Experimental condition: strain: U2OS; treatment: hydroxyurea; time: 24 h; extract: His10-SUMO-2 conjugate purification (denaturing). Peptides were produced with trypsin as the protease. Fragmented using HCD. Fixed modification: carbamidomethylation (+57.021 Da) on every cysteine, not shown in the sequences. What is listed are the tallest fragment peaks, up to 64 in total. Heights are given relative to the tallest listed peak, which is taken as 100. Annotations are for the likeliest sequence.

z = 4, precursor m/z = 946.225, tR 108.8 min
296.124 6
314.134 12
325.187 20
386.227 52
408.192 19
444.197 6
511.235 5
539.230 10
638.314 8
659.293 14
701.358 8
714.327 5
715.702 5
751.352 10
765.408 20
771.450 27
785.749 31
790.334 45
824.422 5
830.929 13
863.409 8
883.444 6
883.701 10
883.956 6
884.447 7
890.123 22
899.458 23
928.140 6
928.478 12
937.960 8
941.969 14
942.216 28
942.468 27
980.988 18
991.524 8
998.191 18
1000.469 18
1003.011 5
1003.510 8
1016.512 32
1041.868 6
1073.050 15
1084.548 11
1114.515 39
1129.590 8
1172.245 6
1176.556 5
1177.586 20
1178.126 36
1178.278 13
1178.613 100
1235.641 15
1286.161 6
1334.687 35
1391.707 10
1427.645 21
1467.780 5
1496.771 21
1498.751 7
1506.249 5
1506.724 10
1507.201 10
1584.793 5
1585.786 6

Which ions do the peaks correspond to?
* 771.450 = y6
* 386.227 = y6²⁺
* 765.408 = y13²⁺
* 830.929 = y14²⁺
* 899.458 = y15²⁺
* 980.988 = y16²⁺
* 1016.512 = y17²⁺
* 1073.050 = y18²⁺
* 715.702 = y18³⁺
* 1129.590 = y19²⁺
* 1178.126 = y20²⁺
* 785.749 = y20³⁺
* 1235.641 = y21²⁺
* 1286.161 = y22²⁺
* 1334.687 = y23²⁺
* 890.123 = y23³⁺
* 1391.707 = y24²⁺
* 928.140 = y24³⁺
* 1496.771 = y26²⁺
* 998.191 = y26³⁺
* 1041.868 = y27³⁺
* 1177.586 = y30³⁺
* 883.444 = y30⁴⁺
* 659.293 = b5
* 790.334 = b6
* 444.197 = b7²⁺
* 1000.469 = b8
* 1114.515 = b9
* 1427.645 = b12
* 714.327 = b12²⁺
* 941.969 = p-NH3⁴⁺
* 296.124 = internal-PTD-H2O
* 314.134 = internal-PTD
* 325.187 = internal-PLN
* 408.192 = internal-PFY
* 539.230 = internal-PFYM
* 638.314 = internal-PLNPTD
* 883.701 = y30⁴⁺ M+1
* 883.956 = y30⁴⁺ M+2
* 928.478 = y24³⁺ M+1
* 942.216 = p-NH3⁴⁺ M+1
* 942.468 = p-NH3⁴⁺ M+2

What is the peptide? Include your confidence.
NHPFYMPLNPTDPLLAYHMPGLYNVDPTIRER, 99%